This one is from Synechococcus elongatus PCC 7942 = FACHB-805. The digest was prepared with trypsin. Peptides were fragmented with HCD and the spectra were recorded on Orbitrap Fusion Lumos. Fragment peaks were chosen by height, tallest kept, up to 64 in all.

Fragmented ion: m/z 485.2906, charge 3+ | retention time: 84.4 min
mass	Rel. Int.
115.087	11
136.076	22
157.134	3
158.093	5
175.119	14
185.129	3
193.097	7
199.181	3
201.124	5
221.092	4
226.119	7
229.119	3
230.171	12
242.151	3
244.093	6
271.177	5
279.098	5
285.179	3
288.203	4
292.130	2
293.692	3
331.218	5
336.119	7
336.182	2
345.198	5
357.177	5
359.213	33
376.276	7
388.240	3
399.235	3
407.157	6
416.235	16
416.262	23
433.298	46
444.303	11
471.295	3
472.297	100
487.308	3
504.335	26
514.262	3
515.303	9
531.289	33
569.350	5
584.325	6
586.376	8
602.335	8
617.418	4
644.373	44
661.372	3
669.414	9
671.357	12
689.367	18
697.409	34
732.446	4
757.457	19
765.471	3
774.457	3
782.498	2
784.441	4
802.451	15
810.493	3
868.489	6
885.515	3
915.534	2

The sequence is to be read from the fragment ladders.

The precursor sits at m/z 485.2906 with charge 3+, so the neutral mass is 1452.850 Da.

y series read C-terminus first; origin at water plus a proton (19.018):
y1 175.119: +156.101 = R
y2 288.203: +113.084 = L/I
y3 416.262: +128.059 = Q
y4 531.289: +115.027 = D
y5 644.373: +113.084 = L/I
y6 757.457: +113.084 = L/I
y7 885.515: +128.058 = Q
MH+ exceeds the last y ion by 568.34, corresponding to a gap (residues unknown)

We read the b series from the N-terminus, starting from a proton (1.007):
b1 359.213: +358.206 = E with the terminal +229.16
b2 472.297: +113.084 = L/I
b3 569.350: +97.053 = P
b4 697.409: +128.059 = Q
b5 810.493: +113.084 = L/I

Peptide match [TMT6plex]-ELPQILDQLR; calc. mass 1452.850 Da. Note that the steps do not separate L from I.

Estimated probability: 0.99
Fragment assignments:
158.09 → y1-NH3
175.12 → y1
201.12 → int. LD-CO
226.12 → int. PQ
229.12 → int. LD
230.17 → cleaved tag
242.15 → int. QI
244.09 → int. DQ
271.18 → y2-NH3
288.20 → y2
331.22 → a1
357.18 → int. LDQ
359.21 → b1
399.24 → y3-NH3
416.26 → y3
444.30 → a2
472.30 → b2
514.26 → y4-NH3
531.29 → y4
569.35 → b3
644.37 → y5
669.41 → a4
697.41 → b4
757.46 → y6
782.50 → a5
810.49 → b5
868.49 → y7-NH3
885.52 → y7
Probably co-isolated: [TMT6plex]-DAVSSLIAGYDLAGK[TMT6plex] (4+, m/z 485.28): y1 376.28, b2 416.24, y2 433.30, y3 504.34, b3 515.30, b4 602.34, y4 617.42, b5 689.37, y5 732.45, b6 802.45, b7 915.53